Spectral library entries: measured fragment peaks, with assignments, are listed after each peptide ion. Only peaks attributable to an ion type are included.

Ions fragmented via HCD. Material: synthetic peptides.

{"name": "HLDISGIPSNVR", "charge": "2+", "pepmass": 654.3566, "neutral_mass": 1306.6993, "masses": [110.072,175.120,223.156,251.150,274.188,348.164,366.178,451.267,475.262,479.263,555.290,566.294,572.315,585.831,605.312,623.310,645.355,685.403,708.401,718.388,736.401,742.421,829.456,942.535,1057.567,1133.582,1170.656], "heights": [15,3,20,100,1,4,26,4,1,38,2,16,61,4,1,5,54,5,3,1,40,17,34,14,60,2,9], "annotation": ["immonium H","y1","a2","b2","y2","b3-H2O","b3","a4","y4","b4","y5-NH3","b5","y5","y11^2","b6-H2O","b6","precursor-H2O^2","y6","a7","b7-H2O","b7","y7","y8","y9","y10","b11","y11"]}
Reliability: near certain

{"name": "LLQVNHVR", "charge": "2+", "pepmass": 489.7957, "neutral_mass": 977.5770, "masses": [101.071,175.119,199.180,227.175,274.185,355.233,368.199,376.711,411.245,433.255,454.298,481.279,525.291,624.357,735.389,752.416,804.473], "heights": [11,14,48,39,7,26,24,100,11,47,8,51,32,49,8,84,9], "annotation": ["immonium Q","y1","a2","b2","y2","b3","y6-NH3^2","y6^2","y3","y7^2","b4","precursor-NH3^2","y4","y5","y6-NH3","y6","b7"]}
Reliability: near certain